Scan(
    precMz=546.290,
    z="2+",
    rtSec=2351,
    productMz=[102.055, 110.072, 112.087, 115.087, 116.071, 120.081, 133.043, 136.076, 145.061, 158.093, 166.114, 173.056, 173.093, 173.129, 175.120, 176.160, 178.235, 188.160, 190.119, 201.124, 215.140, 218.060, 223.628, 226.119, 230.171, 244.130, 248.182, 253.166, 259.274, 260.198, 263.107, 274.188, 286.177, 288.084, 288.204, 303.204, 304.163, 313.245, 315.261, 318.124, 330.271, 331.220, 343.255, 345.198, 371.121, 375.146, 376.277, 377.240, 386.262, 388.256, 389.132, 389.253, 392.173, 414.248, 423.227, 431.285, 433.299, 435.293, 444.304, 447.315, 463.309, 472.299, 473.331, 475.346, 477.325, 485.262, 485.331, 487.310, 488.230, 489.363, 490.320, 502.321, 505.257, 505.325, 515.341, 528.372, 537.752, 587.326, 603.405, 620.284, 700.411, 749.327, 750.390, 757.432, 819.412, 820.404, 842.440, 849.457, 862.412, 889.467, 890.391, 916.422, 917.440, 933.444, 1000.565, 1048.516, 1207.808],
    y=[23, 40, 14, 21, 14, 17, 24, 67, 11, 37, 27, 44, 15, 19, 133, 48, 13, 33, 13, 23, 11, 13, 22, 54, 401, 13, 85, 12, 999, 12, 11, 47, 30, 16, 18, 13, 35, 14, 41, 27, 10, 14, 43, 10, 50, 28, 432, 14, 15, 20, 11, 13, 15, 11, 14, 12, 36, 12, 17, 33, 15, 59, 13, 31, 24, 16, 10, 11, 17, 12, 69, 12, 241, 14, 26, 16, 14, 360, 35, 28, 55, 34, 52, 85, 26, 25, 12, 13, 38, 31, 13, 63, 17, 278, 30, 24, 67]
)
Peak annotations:
175.120 → y1
392.173 → y3
505.257 → y4
620.284 → y5
749.327 → y6
343.255 → b1
472.299 → b2
587.326 → b3
700.411 → b4
757.432 → b5
158.093 → y1-17
318.124 → y2-17
375.146 → y3-17
488.230 → y4-17
315.261 → a1
444.304 → a2
102.055 → Imm-E
112.087 → Imm-R-17
133.043 → Imm-C(cam)
230.171 → intact tag
Call: (+229.16)-LEDLGC(+57.02)R [99%]
Modified residues: a TMT 6/10/11-plex tag on the N-terminus and carbamidomethylation on C6; Monoisotopic mass: 1090.5644 Da; Share of listed intensity explained: 32%; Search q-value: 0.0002

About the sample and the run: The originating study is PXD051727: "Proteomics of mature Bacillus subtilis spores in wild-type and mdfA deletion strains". Sample origin: Bacillus subtilis PY79. Sample details: strain: PY79; material: mature spores; extract: high pH reversed-phase peptide fraction; fraction: 1. Digestion protease: trypsin. The mass spectrometer was Orbitrap Fusion.